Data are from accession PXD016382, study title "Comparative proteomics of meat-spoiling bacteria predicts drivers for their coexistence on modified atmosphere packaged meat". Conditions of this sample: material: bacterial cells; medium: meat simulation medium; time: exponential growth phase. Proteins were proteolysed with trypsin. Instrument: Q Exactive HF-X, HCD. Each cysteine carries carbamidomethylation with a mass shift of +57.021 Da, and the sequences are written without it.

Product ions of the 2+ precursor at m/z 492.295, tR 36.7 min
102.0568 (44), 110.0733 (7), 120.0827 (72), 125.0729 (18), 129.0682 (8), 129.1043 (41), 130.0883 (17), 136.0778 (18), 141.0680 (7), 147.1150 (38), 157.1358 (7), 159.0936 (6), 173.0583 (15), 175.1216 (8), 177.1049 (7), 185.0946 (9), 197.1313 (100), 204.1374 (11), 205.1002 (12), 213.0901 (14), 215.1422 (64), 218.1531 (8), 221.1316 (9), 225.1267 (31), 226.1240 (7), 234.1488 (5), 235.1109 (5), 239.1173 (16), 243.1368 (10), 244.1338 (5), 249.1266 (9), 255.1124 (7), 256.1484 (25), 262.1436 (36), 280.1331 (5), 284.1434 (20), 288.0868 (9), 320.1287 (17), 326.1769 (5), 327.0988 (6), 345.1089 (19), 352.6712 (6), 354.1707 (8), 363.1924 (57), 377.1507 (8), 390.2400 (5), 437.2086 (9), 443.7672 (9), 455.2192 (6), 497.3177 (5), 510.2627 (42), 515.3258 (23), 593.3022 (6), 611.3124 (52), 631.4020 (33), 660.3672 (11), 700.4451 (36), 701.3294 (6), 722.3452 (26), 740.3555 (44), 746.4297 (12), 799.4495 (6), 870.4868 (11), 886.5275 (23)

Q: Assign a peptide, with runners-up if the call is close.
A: PWGKPTLGK - firm

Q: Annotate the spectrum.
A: y1 147.1150 | y2 204.1374 | y5 515.3258 | y7 700.4451 | y8 886.5275 | y8²⁺ 443.7672 | b2 284.1434 | y1-H2O 129.1043 | y1-NH3 130.0883 | y5-H2O 497.3177 | a2 256.1484 | W immonium 159.0936